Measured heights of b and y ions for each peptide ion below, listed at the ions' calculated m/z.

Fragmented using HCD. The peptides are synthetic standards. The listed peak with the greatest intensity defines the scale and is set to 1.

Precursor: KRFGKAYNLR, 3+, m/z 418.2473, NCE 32
(175.12, 0.450) (y1)
(245.15, 0.040) (b4^2+)
(283.16, 0.050) (y4^2+)
(285.20, 0.060) (b2)
(288.20, 0.150) (y2)
(309.20, 0.140) (b5^2+)
(318.68, 0.040) (y5^2+)
(344.72, 0.160) (b6^2+)
(402.25, 0.620) (y3)
(411.24, 0.030) (y7^2+)
(426.25, 0.050) (b7^2+)
(483.27, 0.030) (b8^2+)
(489.29, 0.300) (b4)
(562.82, 0.090) (y9^2+)
(565.31, 1.000) (y4)
(617.39, 0.210) (b5)
(636.35, 0.700) (y5)
(688.43, 0.060) (b6)
(821.46, 0.030) (y7)

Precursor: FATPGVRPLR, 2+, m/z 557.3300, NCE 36
(175.12, 0.590) (y1)
(219.11, 1.000) (b2)
(288.20, 0.010) (y2)
(320.16, 0.180) (b3)
(320.72, 0.020) (y5^2+)
(349.23, 0.020) (y6^2+)
(385.26, 0.280) (y3)
(397.75, 0.850) (y7^2+)
(448.28, 0.350) (y8^2+)
(483.80, 0.200) (y9^2+)
(541.36, 0.050) (y4)
(640.43, 0.010) (y5)
(697.45, 0.050) (y6)
(729.40, 0.080) (b7)
(794.50, 0.390) (y7)
(826.46, 0.010) (b8)
(895.55, 0.080) (y8)
(939.54, 0.140) (b9)
(966.58, 0.040) (y9)

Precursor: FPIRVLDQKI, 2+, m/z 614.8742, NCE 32
(132.10, 0.020) (y1)
(245.13, 0.060) (b2)
(260.20, 0.200) (y2)
(388.26, 0.090) (y3)
(421.25, 0.070) (b7^2+)
(485.28, 0.030) (b8^2+)
(503.28, 0.030) (y4)
(514.31, 0.070) (b4)
(541.34, 0.120) (y9^2+)
(549.33, 0.090) (b9^2+)
(613.38, 0.060) (b5)
(726.47, 0.170) (b6)
(841.49, 1.000) (b7)
(871.54, 0.020) (y7)
(969.55, 0.490) (b8)
(984.62, 0.050) (y8)
(1081.67, 0.040) (y9)
(1097.65, 0.040) (b9)

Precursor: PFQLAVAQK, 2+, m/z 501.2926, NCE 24
(147.11, 0.110) (y1)
(245.13, 0.550) (b2)
(275.17, 0.060) (y2)
(346.21, 0.210) (y3)
(373.19, 0.440) (b3)
(379.23, 0.030) (y7^2+)
(445.28, 0.150) (y4)
(452.77, 0.080) (y8^2+)
(486.27, 0.130) (b4)
(516.31, 0.340) (y5)
(557.31, 0.140) (b5)
(629.40, 0.540) (y6)
(656.38, 0.140) (b6)
(727.41, 0.070) (b7)
(757.46, 1.000) (y7)
(855.47, 0.040) (b8)
(904.53, 0.460) (y8)

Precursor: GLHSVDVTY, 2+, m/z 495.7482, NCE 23
(182.08, 1.000) (y1)
(283.13, 0.510) (y2)
(308.17, 0.030) (b3)
(354.69, 0.040) (b7^2+)
(395.20, 0.030) (b4)
(405.21, 0.190) (b8^2+)
(494.27, 0.050) (b5)
(609.30, 0.170) (b6)
(708.37, 0.660) (b7)
(809.42, 0.750) (b8)

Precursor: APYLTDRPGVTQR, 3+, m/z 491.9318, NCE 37
(169.10, 0.120) (b2)
(175.12, 0.120) (y1)
(303.18, 0.010) (y2)
(329.19, 0.020) (y6^2+)
(332.16, 0.030) (b3)
(404.23, 0.030) (y3)
(407.24, 0.290) (y7^2+)
(464.75, 0.050) (y8^2+)
(515.28, 0.330) (y9^2+)
(560.32, 0.030) (y5)
(571.82, 0.730) (y10^2+)
(653.35, 1.000) (y11^2+)
(657.37, 0.240) (y6)
(701.88, 0.110) (y12^2+)

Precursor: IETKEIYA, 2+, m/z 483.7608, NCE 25
(243.13, 0.600) (b2)
(253.12, 0.330) (y2)
(357.71, 0.030) (b6^2+)
(439.24, 0.120) (b7^2+)
(472.28, 0.160) (b4)
(601.32, 0.150) (b5)
(623.34, 0.060) (y5)
(714.40, 0.470) (b6)
(724.39, 1.000) (y6)
(853.43, 0.470) (y7)
(877.47, 0.270) (b7)

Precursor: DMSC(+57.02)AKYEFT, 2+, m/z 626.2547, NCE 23
(120.07, 0.649) (y1)
(247.07, 0.455) (b2)
(267.13, 0.792) (y2)
(334.11, 0.208) (b3)
(396.18, 0.039) (y3)
(428.67, 0.013) (b7^2+)
(459.70, 0.039) (y7^2+)
(493.19, 0.208) (b8^2+)
(494.14, 0.052) (b4)
(503.22, 0.351) (y8^2+)
(559.24, 0.039) (y4)
(565.17, 0.130) (b5)
(566.73, 0.247) (b9^2+)
(568.74, 0.026) (y9^2+)
(687.33, 0.143) (y5)
(693.27, 0.052) (b6)
(758.37, 0.273) (y6)
(856.33, 0.117) (b7)
(918.40, 0.260) (y7)
(985.38, 1.000) (b8)
(1005.43, 0.636) (y8)
(1132.44, 0.416) (b9)

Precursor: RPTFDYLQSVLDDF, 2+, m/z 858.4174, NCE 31
(166.09, 0.473) (y1)
(254.16, 0.122) (b2)
(281.11, 0.784) (y2)
(355.21, 0.027) (b3)
(396.14, 0.189) (y3)
(447.23, 0.284) (b7^2+)
(502.28, 0.068) (b4)
(509.22, 0.270) (y4)
(511.26, 0.392) (b8^2+)
(554.77, 0.541) (b9^2+)
(604.31, 0.095) (b10^2+)
(608.29, 0.054) (y5)
(617.30, 0.392) (b5)
(660.85, 0.041) (b11^2+)
(695.32, 0.041) (y6)
(718.36, 0.014) (b12^2+)
(780.37, 0.689) (b6)
(823.38, 0.027) (y7)
(893.45, 1.000) (b7)
(1021.51, 0.824) (b8)
(1108.54, 0.608) (b9)
(1207.61, 0.919) (b10)
(1320.69, 0.351) (b11)
(1435.72, 0.203) (b12)
(1550.75, 0.068) (b13)